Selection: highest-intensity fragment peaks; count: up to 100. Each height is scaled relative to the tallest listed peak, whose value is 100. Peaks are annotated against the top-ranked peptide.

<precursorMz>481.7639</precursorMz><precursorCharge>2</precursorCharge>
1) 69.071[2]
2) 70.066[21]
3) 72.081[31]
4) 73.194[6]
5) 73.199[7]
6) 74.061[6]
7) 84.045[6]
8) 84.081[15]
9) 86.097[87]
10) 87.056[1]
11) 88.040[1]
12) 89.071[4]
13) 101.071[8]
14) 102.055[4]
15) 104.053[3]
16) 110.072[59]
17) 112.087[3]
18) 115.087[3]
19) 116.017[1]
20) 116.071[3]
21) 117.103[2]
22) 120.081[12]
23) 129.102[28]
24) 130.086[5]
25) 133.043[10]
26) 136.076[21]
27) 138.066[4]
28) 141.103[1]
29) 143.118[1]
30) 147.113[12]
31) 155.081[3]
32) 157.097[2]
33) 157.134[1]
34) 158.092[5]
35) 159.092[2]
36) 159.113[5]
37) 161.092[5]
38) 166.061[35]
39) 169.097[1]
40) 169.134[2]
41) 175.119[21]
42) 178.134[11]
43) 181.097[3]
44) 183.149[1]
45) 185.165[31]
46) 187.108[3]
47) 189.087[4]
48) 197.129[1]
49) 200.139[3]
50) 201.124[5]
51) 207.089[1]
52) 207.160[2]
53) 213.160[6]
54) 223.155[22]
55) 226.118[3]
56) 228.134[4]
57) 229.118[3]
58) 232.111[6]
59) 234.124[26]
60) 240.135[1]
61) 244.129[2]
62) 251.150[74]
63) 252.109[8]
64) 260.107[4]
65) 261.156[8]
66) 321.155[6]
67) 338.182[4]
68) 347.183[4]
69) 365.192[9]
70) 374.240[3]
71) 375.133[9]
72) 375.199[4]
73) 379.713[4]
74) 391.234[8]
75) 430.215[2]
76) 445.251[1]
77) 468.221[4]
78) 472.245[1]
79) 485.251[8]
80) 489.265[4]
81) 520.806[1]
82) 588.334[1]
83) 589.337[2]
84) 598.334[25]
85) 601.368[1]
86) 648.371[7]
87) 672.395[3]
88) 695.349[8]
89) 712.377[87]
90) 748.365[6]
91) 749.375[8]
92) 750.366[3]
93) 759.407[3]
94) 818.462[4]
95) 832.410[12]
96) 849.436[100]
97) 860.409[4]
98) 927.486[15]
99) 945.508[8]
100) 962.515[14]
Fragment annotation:
* 175.12 = y1
* 338.18 = y2
* 485.25 = y3
* 598.33 = y4
* 712.38 = y5
* 849.44 = y6
* 251.15 = b2
* 365.19 = b3
* 158.09 = y1-NH3
* 321.16 = y2-NH3
* 468.22 = y3-NH3
* 695.35 = y5-NH3
* 832.41 = y6-NH3
* 347.18 = b3-H2O
* 223.16 = a2
* 962.52 = precursor
* 200.14 = int NL-CO
* 228.13 = int NL
* 252.11 = int HN
* 375.20 = int NLF
* 86.10 = immonium L/I
* 87.06 = immonium N
* 110.07 = immonium H
* 112.09 = immonium R-NH3
* 120.08 = immonium F
* 136.08 = immonium Y
Putative peptide: LHNLFYR
Estimated confidence: 0.99
Not ruled out: none
PTMs: none | Molecular formula: C46H67N13O10 | Theoretical neutral mass: 961.5134 Da | Precursor error: -0.1 ppm | Explained intensity: 57% | Cleavages seen: 6 of 6 | Source protein: Rho GDP-dissociation inhibitor 3 (NEMVEDRAFT_v1g170702, A7SHH6) | Organism: Nematostella vectensis | Neutral mass: 961.513 Da

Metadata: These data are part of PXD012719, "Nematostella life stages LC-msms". Origin (species): Nematostella vectensis. Digest: trypsin. These spectra were measured on Q Exactive. The peak lists were processed by MaxQuant, which moves fragments of known charge to their 1+ m/z.